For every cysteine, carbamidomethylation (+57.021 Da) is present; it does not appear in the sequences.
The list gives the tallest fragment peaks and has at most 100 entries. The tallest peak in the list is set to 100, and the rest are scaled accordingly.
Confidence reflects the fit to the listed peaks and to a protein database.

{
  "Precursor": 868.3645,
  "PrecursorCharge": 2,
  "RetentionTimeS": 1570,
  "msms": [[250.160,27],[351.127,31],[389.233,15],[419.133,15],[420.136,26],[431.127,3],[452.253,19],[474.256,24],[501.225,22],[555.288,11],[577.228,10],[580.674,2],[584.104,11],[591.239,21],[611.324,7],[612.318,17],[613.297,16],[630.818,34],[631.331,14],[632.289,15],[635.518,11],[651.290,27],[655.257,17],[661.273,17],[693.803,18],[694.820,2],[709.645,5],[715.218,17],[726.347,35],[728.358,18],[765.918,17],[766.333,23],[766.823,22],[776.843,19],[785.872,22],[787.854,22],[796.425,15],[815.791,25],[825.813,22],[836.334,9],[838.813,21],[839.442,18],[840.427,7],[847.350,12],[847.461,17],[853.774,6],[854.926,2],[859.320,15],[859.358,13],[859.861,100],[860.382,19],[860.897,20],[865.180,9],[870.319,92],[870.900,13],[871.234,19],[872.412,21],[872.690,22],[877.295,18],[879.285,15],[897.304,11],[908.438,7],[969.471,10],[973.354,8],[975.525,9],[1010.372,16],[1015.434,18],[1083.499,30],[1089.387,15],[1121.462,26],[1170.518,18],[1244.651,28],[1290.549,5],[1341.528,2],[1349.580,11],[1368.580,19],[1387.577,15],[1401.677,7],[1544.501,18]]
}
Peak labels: 859.86 (precursor-NH3++), 726.35 (y6), 1083.50 (y9), 474.26 (y4), 766.33 (y13-H2O++), 766.82 (y13-NH3++), 1368.58 (y12-H2O), 1170.52 (y10), 693.80 (y12++), 839.44 (y7), 1010.37 (b9), 879.29 (b8-H2O), 859.36 (precursor-H2O++), 897.30 (b8), 611.32 (y5)
Proposed peptides:
- ADYSESDQ(+0.98)IDHLADR	80%
- none of these	20%
Observed mass: 1734.714 Da

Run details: Sample conditions: organism: Macaca fascicularis; material: sperm. The protease used was trypsin. Measured on timsTOF Pro.